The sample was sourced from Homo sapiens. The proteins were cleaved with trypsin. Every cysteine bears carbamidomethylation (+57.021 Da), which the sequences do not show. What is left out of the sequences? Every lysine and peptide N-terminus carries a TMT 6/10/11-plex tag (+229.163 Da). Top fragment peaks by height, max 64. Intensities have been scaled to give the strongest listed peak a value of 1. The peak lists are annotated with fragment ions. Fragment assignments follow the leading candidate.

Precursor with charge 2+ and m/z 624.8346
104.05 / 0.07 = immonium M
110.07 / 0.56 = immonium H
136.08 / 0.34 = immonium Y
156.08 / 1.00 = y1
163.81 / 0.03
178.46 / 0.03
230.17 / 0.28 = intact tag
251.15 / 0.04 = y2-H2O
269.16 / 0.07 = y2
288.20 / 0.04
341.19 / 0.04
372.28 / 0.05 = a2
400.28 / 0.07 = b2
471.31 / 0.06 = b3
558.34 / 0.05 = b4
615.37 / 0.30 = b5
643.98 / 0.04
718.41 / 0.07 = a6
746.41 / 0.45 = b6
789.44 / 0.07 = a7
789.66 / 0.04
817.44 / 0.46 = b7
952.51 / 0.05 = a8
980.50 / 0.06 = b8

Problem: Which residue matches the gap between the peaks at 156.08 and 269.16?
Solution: The separation is 113.08, consistent with leucine or isoleucine (L/I) at residue mass 113.08.

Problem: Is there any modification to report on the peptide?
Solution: No, none to report.

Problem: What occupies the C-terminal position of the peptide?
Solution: Histidine, i.e. H.

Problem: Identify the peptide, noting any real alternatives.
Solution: GIASGMAYLH [99%]

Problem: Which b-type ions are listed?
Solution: b2, b3, b4, b5, b6, b7 and b8.

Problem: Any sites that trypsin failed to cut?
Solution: There are none.